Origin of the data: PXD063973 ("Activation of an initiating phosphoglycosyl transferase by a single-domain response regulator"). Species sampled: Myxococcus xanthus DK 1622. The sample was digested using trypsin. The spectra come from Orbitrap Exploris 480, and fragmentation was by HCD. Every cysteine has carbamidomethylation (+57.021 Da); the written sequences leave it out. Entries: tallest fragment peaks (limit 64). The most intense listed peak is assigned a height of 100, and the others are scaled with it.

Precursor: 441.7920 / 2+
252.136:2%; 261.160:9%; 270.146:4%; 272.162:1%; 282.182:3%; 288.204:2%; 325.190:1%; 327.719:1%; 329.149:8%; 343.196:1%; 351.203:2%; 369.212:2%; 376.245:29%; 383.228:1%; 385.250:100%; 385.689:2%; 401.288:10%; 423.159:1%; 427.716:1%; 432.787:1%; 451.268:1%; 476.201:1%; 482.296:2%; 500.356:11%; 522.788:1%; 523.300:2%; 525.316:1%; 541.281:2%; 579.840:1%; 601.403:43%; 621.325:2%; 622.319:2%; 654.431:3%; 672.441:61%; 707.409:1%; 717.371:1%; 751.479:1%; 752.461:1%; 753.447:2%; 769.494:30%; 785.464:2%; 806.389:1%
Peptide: LPATVLIR
Certainty: 0.99
Chemical formula: C41H75N11O10
Cleavages seen: 6 of 7
Protein: DNA-directed RNA polymerase subunit beta (rpoB, Q1D7U3)
Precursor neutral mass: 881.569 Da
Order not fixed by the main ion series: I7-R8
What each peak is: int. PAT-H2O 252.136, int. PAT 270.146, int. ATV 272.162, b3 282.182, y2 288.204, y6-H2O²⁺ 327.719, int. PATV 369.212, y7-H2O²⁺ 376.245, b4 383.228, y7²⁺ 385.250, y3 401.288, precursor-H2O²⁺ 432.787, b5 482.296, y4 500.356, y5 601.403, y6-H2O 654.431, y6 672.441, y7-H2O 751.479, y7-NH3 752.461, y7 769.494